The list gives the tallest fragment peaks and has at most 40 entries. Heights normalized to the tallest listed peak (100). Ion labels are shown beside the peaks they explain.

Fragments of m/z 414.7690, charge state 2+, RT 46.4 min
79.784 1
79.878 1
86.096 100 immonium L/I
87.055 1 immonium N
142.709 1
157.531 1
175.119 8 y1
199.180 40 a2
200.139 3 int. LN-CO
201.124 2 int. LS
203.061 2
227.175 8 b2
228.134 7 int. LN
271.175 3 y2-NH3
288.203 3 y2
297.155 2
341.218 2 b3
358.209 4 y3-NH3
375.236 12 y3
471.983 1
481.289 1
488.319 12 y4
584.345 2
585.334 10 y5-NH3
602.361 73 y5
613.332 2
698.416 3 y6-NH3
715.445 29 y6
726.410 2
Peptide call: ILNLSLR [98%]
Formula: C37H69N11O10
Calculated mass: 827.5229 Da
Precursor mass error: +0.7 ppm
Share of listed intensity explained: 95%
Backbone bonds with an ion: 6 of 6
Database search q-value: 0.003

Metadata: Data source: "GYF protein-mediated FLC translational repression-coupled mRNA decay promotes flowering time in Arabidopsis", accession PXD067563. The sample analysed here came from Arabidopsis thaliana. Sample details: material: seedlings; time: 1 week old; genotype: gyf-1 complemented with pGYF1-GYF1-GFP; treatment: GFP-Trap pull-down; extract: GFP-Trap immunoprecipitate, on-bead digest. Enzymatic digestion was performed using trypsin. Instrument and fragmentation method: Orbitrap Eclipse, HCD.